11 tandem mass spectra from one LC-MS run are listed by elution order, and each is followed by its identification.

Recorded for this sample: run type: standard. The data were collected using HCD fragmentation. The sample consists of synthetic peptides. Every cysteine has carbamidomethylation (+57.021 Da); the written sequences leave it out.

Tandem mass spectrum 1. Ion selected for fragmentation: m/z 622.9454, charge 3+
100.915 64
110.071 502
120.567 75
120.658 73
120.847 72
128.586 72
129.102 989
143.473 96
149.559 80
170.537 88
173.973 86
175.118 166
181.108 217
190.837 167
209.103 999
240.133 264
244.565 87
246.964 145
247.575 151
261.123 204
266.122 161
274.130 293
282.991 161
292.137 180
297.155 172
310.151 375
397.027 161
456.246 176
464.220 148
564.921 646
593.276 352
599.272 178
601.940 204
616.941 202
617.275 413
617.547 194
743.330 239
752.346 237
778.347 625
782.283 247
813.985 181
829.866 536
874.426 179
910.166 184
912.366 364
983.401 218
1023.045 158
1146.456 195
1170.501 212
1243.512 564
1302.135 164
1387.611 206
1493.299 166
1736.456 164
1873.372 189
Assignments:
- 175.118: y1+ +R
- 912.366: y7+
- 983.401: y8+ +A
- 1146.456: y9+ +Y
- 1243.512: y10+ +P
- 829.866: y14++
- 209.103: b2+ +AH
- 310.151: b3+ +T
- 292.137: b3-H2O+
- 181.108: a2+
- 616.941: precursor-H2O+++
- 617.275: precursor-NH3+++
- 110.071: immonium H
Proposed peptide: AHTGEKPYACSDCKSR
Probability correct: 99%
Lower-ranked matches: -

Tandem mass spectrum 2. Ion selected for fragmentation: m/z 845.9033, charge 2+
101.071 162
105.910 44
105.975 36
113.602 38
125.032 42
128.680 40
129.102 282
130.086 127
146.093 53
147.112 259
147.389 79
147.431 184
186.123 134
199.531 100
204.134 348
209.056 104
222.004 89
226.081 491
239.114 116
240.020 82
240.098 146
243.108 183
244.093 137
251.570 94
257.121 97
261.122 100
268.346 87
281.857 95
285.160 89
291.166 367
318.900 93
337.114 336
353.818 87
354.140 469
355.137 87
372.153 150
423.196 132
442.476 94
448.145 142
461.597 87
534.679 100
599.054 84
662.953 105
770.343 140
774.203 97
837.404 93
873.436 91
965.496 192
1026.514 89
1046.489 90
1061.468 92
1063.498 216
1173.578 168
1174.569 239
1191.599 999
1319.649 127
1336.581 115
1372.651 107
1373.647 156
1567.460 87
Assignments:
- 147.112: y1+ +K
- 204.134: y2+ +G
- 291.166: y3+ +S
- 965.496: y10+
- 1191.599: y12+ +PE
- 1319.649: y13+ +Q
- 244.093: b2+ +EN
- 372.153: b3+ +Q
- 129.102: y1-H2O+
- 130.086: y1-NH3+
- 186.123: y2-H2O+
- 1173.578: y12-H2O+
- 1174.569: y12-NH3+
- 226.081: b2-H2O+
- 354.140: b3-H2O+
- 837.404: precursor-NH3++
- 243.108: int(NQ)
- 101.071: immonium Q
Proposed peptide: ENQQPEGRSSSSLSGK
Probability correct: 90%
Lower-ranked matches: -

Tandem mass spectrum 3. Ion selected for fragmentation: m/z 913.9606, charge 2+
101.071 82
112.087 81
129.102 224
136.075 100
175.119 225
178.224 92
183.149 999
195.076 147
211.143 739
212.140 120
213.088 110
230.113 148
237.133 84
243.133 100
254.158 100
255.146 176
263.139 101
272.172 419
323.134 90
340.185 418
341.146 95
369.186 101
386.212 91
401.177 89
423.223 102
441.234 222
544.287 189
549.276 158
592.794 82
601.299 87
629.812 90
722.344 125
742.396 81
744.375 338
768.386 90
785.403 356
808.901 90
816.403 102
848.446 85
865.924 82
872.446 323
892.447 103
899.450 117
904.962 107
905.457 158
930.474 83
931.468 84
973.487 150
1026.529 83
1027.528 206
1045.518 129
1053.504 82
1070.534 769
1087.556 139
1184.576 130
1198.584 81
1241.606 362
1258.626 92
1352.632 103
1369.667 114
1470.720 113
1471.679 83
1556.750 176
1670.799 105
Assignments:
- 175.119: y1+ +R
- 272.172: y2+ +P
- 386.212: y3+ +N
- 549.276: y4+ +Y
- 1087.556: y9+
- 544.287: y9++
- 601.299: y10++ +N
- 1258.626: y11+ +G
- 629.812: y11++
- 744.375: y13++ +TQ
- 808.901: y14++ +E
- 211.143: b2+ +PL
- 340.185: b3+ +E
- 441.234: b4+ +T
- 254.158: y2-H2O+
- 255.146: y2-NH3+
- 369.186: y3-NH3+
- 785.403: y6-NH3+
- 872.446: y7-NH3+
- 973.487: y8-NH3+
- 1070.534: y9-NH3+
- 1184.576: y10-NH3+
- 592.794: y10-NH3++
- 1241.606: y11-NH3+
- 1369.667: y12-NH3+
- 1470.720: y13-NH3+
- 423.223: b4-H2O+
- 722.344: b7-H2O+
- 183.149: a2+
- 904.962: precursor-H2O++
- 905.457: precursor-NH3++
- 230.113: int(TQ)
- 243.133: int(LE)
- 401.177: int(TQGN)
- 101.071: immonium Q
- 112.087: immonium R-NH3
- 136.075: immonium Y
Proposed peptide: PLETQGNPTSPRYNPR
Probability correct: 99%
Lower-ranked matches: -

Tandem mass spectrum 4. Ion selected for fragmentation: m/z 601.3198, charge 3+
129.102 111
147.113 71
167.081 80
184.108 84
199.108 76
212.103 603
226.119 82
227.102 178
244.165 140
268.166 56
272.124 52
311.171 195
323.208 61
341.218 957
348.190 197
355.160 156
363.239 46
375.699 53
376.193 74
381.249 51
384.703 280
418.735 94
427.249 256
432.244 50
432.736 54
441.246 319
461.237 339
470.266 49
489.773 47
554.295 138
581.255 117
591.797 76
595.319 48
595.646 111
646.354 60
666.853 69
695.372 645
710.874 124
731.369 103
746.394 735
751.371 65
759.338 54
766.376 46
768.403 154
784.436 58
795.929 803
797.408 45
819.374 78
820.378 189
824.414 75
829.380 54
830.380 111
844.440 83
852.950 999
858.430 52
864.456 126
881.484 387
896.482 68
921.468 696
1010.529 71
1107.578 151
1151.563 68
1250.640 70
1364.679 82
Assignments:
- 147.113: y1+ +K
- 244.165: y2+ +P
- 341.218: y3+ +P
- 470.266: y4+ +E
- 695.372: y6+ +PQ
- 348.190: y6++
- 824.414: y7+ +E
- 921.468: y8+ +P
- 461.237: y8++
- 646.354: y11++ +RTI
- 710.874: y12++ +E
- 746.394: y13++ +A
- 795.929: y14++ +V
- 852.950: y15++ +N
- 212.103: b2+ +PN
- 311.171: b3+ +V
- 768.403: b7+
- 384.703: b7++
- 881.484: b8+ +I
- 441.246: b8++
- 489.773: b9++ +P
- 1107.578: b10+ +E
- 554.295: b10++
- 666.853: b12++ +PQ
- 731.369: b13++ +E
- 129.102: y1-H2O+
- 323.208: y3-H2O+
- 844.440: y15-NH3++
- 751.371: b7-NH3+
- 375.699: b7-H2O++
- 376.193: b7-NH3++
- 864.456: b8-NH3+
- 432.244: b8-H2O++
- 432.736: b8-NH3++
- 184.108: a2+
- 595.319: precursor-H2O+++
- 595.646: precursor-NH3+++
- 199.108: int(PE-CO)
- 226.119: int(PQ)
- 227.102: int(PE)
- 355.160: int(EPQ)
- 581.255: int(PEPQE)
Proposed peptide: PNVAERTIPEPQEPPK
Probability correct: 99%
Lower-ranked matches: -

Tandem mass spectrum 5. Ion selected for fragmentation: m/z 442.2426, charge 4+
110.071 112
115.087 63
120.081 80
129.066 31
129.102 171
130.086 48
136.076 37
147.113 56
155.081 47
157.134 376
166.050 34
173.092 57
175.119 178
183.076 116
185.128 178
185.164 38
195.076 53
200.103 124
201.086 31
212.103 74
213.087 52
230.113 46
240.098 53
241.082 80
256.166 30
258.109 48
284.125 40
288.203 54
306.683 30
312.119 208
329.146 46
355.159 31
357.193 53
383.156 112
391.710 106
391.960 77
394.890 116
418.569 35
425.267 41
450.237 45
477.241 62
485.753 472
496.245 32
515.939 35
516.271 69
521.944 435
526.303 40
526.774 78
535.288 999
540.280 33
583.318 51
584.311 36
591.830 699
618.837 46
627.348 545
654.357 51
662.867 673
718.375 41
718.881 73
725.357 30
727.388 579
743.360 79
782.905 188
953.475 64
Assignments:
- 175.119: y1+ +R
- 288.203: y2+ +I
- 743.360: y6+
- 450.237: y7++ +R
- 485.753: y8++ +A
- 535.288: y9++ +V
- 357.193: y9+++
- 591.830: y10++ +L
- 394.890: y10+++
- 627.348: y11++ +A
- 418.569: y11+++
- 662.867: y12++ +A
- 727.388: y13++ +E
- 185.128: b2+ +LA
- 725.357: y6-H2O+
- 953.475: y8-NH3+
- 477.241: y8-NH3++
- 526.774: y9-NH3++
- 583.318: y10-NH3++
- 618.837: y11-NH3++
- 654.357: y12-NH3++
- 718.881: y13-NH3++
- 782.905: y14-NH3++
- 496.245: b5-NH3+
- 157.134: a2+
- 173.092: int(EA-CO)
- 183.076: int(EA-H2O)
- 200.103: int(AQ)
- 201.086: int(EA)
- 230.113: int(QE-CO)
- 240.098: int(QE-H2O)
- 256.166: int(AAL)
- 258.109: int(QE)
- 329.146: int(AQE)
- 110.071: immonium H
Proposed peptide: LAQEAALVARGCTHIR
Probability correct: 99%
Lower-ranked matches: -

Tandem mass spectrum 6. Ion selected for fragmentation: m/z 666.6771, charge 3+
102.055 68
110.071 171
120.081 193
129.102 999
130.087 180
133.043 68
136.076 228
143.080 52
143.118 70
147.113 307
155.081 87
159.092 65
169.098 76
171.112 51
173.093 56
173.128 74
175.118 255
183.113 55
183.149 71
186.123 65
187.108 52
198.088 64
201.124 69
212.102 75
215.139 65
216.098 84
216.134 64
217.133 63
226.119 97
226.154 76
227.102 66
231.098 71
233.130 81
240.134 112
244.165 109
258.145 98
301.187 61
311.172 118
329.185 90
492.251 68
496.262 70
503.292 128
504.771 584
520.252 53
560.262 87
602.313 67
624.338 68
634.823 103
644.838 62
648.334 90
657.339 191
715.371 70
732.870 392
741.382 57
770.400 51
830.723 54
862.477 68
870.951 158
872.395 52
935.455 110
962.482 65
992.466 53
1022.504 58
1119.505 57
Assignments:
- 175.118: y1+ +R
- 503.292: y4+ +QIS
- 715.371: y6+ +PD
- 504.771: y8++ +HR
- 732.870: y12++
- 870.951: y14++ +YI
- 258.145: b2+ +KE
- 240.134: b2-H2O+
- 102.055: immonium E
- 110.071: immonium H
- 120.081: immonium F
- 136.076: immonium Y
Proposed peptide: KEYIPFPDHRPDQISR
Probability correct: 90%
Lower-ranked matches: -

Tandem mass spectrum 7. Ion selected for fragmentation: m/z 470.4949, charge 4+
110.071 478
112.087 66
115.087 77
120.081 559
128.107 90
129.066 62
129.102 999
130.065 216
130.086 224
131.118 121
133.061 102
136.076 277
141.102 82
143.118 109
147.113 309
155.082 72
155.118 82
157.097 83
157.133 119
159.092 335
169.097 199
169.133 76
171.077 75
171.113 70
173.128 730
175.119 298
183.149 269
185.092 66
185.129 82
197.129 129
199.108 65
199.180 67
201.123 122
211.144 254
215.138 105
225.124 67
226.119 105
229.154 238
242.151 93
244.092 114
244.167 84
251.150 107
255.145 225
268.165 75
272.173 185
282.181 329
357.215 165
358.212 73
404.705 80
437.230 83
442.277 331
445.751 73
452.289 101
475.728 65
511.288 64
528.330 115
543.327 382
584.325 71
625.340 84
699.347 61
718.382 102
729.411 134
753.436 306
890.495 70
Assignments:
- 175.119: y1+ +R
- 272.173: y2+ +P
- 442.277: y4+ +GL
- 543.327: y5+ +T
- 729.411: y6+ +W
- 718.382: y12++
- 201.123: b2+ +TV
- 255.145: y2-NH3+
- 173.128: a2+
- 268.165: int(GLP)
- 110.071: immonium H
- 112.087: immonium R-NH3
- 159.092: immonium W
Proposed peptide: TVDQALRDHNWTGLPR
Probability correct: 90%
Lower-ranked matches: -

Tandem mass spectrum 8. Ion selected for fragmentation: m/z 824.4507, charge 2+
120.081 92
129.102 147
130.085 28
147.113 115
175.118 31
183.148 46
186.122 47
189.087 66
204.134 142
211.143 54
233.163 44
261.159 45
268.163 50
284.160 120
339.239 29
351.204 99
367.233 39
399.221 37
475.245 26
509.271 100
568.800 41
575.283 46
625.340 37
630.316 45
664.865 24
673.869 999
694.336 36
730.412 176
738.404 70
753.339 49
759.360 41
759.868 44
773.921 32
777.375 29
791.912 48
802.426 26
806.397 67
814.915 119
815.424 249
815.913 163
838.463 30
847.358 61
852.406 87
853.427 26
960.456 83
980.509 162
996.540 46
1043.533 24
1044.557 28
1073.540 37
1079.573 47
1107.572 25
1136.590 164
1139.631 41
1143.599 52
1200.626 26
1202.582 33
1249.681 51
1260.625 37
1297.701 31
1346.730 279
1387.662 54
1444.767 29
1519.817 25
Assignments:
- 147.113: y1+ +K
- 204.134: y2+ +G
- 351.204: y3+ +F
- 509.271: y5+ +SA
- 753.339: y7+ +ED
- 852.406: y8+ +V
- 980.509: y9+ +K
- 1079.573: y10+ +V
- 1136.590: y11+ +G
- 568.800: y11++
- 1249.681: y12+ +L
- 625.340: y12++
- 1346.730: y13+ +P
- 673.869: y13++
- 730.412: y14++ +L
- 773.921: y15++ +S
- 189.087: b2+ +TS
- 399.221: b4+ +LP
- 1139.631: b11+
- 1297.701: b13+ +SA
- 1444.767: b14+ +F
- 129.102: y1-H2O+
- 130.085: y1-NH3+
- 186.122: y2-H2O+
- 664.865: y13-H2O++
- 284.160: b3-H2O+
- 183.148: int(LP-CO)
- 211.143: int(LP)
- 268.163: int(PLG)
- 367.233: int(PLGV)
- 120.081: immonium F
Proposed peptide: TSLPLGVKVEDSAFGK
Probability correct: 99%
Lower-ranked matches: -

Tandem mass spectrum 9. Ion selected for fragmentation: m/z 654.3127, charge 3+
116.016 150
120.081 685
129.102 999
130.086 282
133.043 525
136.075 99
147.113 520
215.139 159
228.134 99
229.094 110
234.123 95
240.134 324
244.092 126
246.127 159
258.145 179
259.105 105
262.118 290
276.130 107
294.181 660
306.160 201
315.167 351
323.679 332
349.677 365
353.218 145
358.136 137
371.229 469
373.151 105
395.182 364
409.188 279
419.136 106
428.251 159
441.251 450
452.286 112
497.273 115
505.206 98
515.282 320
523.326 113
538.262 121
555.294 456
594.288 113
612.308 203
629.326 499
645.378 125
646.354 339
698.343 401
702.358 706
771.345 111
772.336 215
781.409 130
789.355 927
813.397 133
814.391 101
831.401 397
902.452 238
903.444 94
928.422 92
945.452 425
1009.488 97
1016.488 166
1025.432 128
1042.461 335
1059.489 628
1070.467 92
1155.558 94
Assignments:
- 147.113: y1+ +K
- 294.181: y2+ +F
- 441.251: y3+ +F
- 555.294: y4+ +N
- 702.358: y5+ +F
- 831.401: y6+ +E
- 945.452: y7+ +N
- 1059.489: y8+ +N
- 258.145: b2+ +KE
- 371.229: b3+ +I
- 428.251: b4+ +G
- 515.282: b5+ +S
- 629.326: b6+ +N
- 315.167: b6++
- 789.355: b7+ +C
- 395.182: b7++
- 1016.488: b9+ +LN
- 129.102: y1-H2O+
- 130.086: y1-NH3+
- 538.262: y4-NH3+
- 813.397: y6-H2O+
- 928.422: y7-NH3+
- 1042.461: y8-NH3+
- 1155.558: y9-NH3+
- 240.134: b2-H2O+
- 353.218: b3-H2O+
- 497.273: b5-H2O+
- 306.160: b6-H2O++
- 771.345: b7-H2O+
- 772.336: b7-NH3+
- 228.134: int(LN)
- 229.094: int(NN)
- 234.123: int(FN-CO)
- 244.092: int(NE)
- 259.105: int(GSN)
- 262.118: int(FN)
- 358.136: int(NNE)
- 409.188: int(FNF)
- 419.136: int(GSNC)
- 505.206: int(NNEF)
- 120.081: immonium F
- 133.043: immonium C(cam)
Proposed peptide: KEIGSNCLNNEFNFFK
Probability correct: 99%
Lower-ranked matches: -

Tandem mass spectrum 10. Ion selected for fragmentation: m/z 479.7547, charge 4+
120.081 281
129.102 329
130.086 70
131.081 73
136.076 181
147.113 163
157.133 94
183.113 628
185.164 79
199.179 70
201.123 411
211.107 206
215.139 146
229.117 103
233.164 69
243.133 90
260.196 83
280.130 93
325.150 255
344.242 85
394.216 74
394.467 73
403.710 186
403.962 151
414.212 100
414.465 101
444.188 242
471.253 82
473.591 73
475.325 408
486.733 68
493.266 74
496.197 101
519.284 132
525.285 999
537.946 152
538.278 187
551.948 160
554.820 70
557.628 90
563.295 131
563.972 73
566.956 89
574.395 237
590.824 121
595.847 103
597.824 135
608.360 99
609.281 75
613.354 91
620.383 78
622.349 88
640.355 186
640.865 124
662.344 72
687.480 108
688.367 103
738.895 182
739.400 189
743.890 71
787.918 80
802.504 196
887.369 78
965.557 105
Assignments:
- 147.113: y1+ +K
- 260.196: y2+ +L
- 475.325: y4+ +SK
- 574.395: y5+ +V
- 687.480: y6+ +L
- 344.242: y6++
- 802.504: y7+ +D
- 965.557: y8+ +Y
- 608.360: y10++ +HL
- 688.367: y11++ +C
- 738.895: y12++ +T
- 525.285: y13+++ +P
- 394.216: y13++++
- 563.295: y14+++ +N
- 229.117: b2+ +EV
- 129.102: y1-H2O+
- 130.086: y1-NH3+
- 211.107: b2-H2O+
- 325.150: b3-H2O+
- 201.123: a2+
- 414.212: int(HLY)
- 496.197: int(PTCH)
- 609.281: int(PTCHL)
- 136.076: immonium Y
- 394.467: y13++++ iso1
- 739.400: y12++ iso1
Proposed peptide: EVNPTCHLYDLVSKLK
Probability correct: 99%
Lower-ranked matches: -

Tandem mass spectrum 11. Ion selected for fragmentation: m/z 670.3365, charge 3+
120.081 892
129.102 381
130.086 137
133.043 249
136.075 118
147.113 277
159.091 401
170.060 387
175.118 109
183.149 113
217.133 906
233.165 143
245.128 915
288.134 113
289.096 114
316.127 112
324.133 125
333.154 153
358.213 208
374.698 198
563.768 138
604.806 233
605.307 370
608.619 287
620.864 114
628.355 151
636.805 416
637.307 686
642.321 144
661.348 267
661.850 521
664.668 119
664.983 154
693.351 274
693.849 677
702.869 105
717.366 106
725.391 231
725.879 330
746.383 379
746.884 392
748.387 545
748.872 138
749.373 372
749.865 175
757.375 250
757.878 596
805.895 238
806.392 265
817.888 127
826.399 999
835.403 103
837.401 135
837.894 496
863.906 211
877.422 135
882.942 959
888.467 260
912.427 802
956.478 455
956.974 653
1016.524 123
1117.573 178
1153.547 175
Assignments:
- 147.113: y1+ +K
- 888.467: y6+
- 1016.524: y7+ +Q
- 1117.573: y8+ +T
- 702.869: y11++ +SSL
- 746.383: y12++ +S
- 826.399: y13++ +C
- 882.942: y14++ +I
- 956.478: y15++ +F
- 245.128: b2+ +PF
- 358.213: b3+ +I
- 129.102: y1-H2O+
- 130.086: y1-NH3+
- 817.888: y13-NH3++
- 217.133: a2+
- 664.668: precursor-NH3+++
- 120.081: immonium F
- 133.043: immonium C(cam)
- 136.075: immonium Y
- 746.884: y12++ iso1
- 956.974: y15++ iso1
Proposed peptide: PFICSSSLTQYQRFFK
Probability correct: 99%
Lower-ranked matches: -